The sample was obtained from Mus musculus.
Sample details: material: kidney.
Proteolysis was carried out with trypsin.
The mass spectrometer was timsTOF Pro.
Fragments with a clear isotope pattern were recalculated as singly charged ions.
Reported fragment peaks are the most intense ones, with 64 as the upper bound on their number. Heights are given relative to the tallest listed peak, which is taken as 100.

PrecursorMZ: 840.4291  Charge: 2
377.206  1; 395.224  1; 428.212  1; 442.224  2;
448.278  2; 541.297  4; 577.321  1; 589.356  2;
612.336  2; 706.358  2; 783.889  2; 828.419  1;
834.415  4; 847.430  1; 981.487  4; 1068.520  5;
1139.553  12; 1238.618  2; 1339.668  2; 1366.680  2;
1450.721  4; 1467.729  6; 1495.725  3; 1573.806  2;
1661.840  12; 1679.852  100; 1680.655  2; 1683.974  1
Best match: IAEQVASFQEEK[hydroxyisobutyryl]SK - 85%; else anything else - 15%
Mods: hydroxyisobutyrylation on K12; Theoretical neutral mass: 1678.8414 Da; Bond coverage: 11 of 13; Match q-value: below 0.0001; Measured neutral mass: 1678.844 Da
Identified fragments:
mz,ion
448.278,y3
577.321,y4
706.358,y5
834.415,y6
981.487,y7
1068.520,y8
1139.553,y9
1238.618,y10
1366.680,y11
1495.725,y12
783.889,y13^2+
442.224,b4
541.297,b5
612.336,b6
828.419,b8-18
1679.852,p
428.212,int AEQV